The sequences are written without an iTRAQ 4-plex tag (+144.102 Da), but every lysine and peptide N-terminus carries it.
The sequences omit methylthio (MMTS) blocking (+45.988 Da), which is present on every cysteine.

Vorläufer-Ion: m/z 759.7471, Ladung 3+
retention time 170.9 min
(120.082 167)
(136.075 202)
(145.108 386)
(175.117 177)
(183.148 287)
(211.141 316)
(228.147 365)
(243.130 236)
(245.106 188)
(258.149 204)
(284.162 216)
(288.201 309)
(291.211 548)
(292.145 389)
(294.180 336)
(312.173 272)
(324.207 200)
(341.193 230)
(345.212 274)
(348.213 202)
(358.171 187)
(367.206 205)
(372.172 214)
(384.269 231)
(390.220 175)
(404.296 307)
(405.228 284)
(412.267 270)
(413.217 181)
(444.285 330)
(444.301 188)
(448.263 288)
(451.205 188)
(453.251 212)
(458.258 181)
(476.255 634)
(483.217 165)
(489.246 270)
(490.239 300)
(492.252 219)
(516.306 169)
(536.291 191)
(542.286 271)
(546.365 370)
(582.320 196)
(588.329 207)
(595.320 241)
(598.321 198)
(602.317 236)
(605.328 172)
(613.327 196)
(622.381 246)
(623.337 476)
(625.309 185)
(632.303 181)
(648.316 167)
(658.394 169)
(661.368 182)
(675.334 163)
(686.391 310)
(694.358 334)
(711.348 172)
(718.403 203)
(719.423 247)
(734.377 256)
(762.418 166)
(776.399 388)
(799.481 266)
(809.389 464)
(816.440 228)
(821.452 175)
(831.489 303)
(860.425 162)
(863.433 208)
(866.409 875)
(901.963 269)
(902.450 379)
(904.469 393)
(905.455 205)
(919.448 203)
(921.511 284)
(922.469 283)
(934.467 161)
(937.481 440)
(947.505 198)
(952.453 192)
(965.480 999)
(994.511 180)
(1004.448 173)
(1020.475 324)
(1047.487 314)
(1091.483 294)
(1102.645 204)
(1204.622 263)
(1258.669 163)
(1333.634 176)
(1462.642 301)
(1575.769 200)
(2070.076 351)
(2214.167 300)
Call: ISMFADGVPLTVALGDAALK
Probability: 90%
Other possibilities: none
Calculated mass: 2276.2694 Da; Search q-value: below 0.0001; Protein match: CBS domain-containing protein (DN052_15490, A0A2W1KKT3); Position in protein: 18-37; Species: Acidithiobacillus ferrooxidans; Order not shown by the fragments: I1-M3, P9-L10, T11-A13, G15-D16
Fragment annotation:
y1 291.211
y2 404.296
y4 546.365
y6 718.403
y7 831.489
y10 1102.645
b3 476.255
b4 623.337
b5 694.358
b6 809.389
b7 866.409
b8 965.480
b3-H2O 458.258
b4-H2O 605.328
b11-H2O 1258.669
a3 448.263
a8 937.481
F immonium 120.082
whole tag 145.108

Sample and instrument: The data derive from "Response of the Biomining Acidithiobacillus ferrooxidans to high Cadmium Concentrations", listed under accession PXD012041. Sample organism: Acidithiobacillus ferrooxidans ATCC 53993. The sample: strain: ATCC 53993; material: cells; itraq mix: control (114), adapted to 100 mM CdSO4 (115), 60 min shock in 75 mM CdSO4 (116). Protease used: trypsin. MS used: TripleTOF 5600.